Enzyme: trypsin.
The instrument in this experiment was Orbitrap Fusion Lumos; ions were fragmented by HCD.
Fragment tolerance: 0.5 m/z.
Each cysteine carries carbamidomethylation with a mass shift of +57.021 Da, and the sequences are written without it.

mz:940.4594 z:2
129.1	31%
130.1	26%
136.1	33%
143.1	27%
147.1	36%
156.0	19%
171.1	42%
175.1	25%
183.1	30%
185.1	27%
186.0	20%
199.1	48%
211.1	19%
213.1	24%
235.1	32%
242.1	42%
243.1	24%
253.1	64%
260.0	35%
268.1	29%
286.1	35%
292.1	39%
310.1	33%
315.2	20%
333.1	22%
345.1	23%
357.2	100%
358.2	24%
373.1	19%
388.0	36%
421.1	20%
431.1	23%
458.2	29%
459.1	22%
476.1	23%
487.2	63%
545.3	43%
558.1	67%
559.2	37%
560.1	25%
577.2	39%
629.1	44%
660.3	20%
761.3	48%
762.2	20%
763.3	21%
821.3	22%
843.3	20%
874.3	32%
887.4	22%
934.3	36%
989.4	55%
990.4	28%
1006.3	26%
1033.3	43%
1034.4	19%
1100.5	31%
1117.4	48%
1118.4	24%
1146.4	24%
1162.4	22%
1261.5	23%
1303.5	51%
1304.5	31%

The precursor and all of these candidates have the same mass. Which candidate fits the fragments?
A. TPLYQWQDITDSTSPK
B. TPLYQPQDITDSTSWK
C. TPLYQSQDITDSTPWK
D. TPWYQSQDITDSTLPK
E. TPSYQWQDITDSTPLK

Choice E (TPSYQWQDITDSTPLK).

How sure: confident
Fragment annotation: y1 at 147.1, y2 at 260.0, y3 at 357.2, y4 at 458.2, y5 at 545.3, y6 at 660.3, y7 at 761.3, y8 at 874.3, y9 at 989.4, y10 at 1117.4, y11 at 1303.5, b2 at 199.1, b3 at 286.1, b5 at 577.2, b6 at 763.3, b8 at 1006.3, y1-H2O at 129.1, y2-H2O at 242.1, b3-H2O at 268.1, b4-H2O at 431.1, a2 at 171.1, a4 at 421.1, immonium Y at 136.1, y3 isotope at 358.2, y7 isotope at 762.2, y9 isotope at 990.4, y10 isotope at 1118.4, y11 isotope at 1304.5